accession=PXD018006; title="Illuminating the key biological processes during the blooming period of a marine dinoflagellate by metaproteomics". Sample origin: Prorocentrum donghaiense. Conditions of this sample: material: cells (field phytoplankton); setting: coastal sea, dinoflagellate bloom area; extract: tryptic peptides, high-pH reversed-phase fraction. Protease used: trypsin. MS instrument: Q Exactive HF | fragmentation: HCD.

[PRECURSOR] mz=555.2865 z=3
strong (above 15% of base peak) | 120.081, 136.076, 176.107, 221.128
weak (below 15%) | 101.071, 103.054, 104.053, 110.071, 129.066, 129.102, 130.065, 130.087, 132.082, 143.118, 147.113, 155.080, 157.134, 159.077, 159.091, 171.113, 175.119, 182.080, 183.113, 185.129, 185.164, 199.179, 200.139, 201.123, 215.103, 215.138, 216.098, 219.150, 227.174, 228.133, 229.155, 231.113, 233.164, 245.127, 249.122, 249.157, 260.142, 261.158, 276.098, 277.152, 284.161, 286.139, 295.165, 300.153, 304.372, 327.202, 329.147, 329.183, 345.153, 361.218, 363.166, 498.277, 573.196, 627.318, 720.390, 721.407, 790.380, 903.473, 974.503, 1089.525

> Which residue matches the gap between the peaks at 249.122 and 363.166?
The observed gap, 114.044, agrees with the residue mass of asparagine (N), 114.043.

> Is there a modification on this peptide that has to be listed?
No, there is none to report.

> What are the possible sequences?
* FTNLVDALYEHSVR (confidence 99%)

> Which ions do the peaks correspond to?
- 110.07: imm H
- 120.08: imm F
- 136.08: imm Y
- 157.13: AL-CO internal
- 175.12: y1
- 185.13: AL internal
- 200.14: NL-CO internal
- 215.10: VD internal
- 216.10: TN internal
- 221.13: a2
- 228.13: NL internal
- 231.11: b2-H2O
- 249.12: b2
- 249.16: LY-CO internal
- 277.15: LY internal
- 286.14: VDA internal
- 300.15: DAL internal
- 327.20: NLV internal
- 329.18: TNL internal
- 345.15: b3-H2O
- 361.22: y3
- 363.17: b3
- 498.28: y4
- 627.32: y5
- 790.38: y6
- 903.47: y7
- 974.50: y8
- 1089.53: y9

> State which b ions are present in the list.
b2 and b3.

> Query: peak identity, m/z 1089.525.
That's y9 at m/z 1089.525, in other words the last 9 residues (DALYEHSVR), charge 1+.

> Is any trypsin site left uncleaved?
No.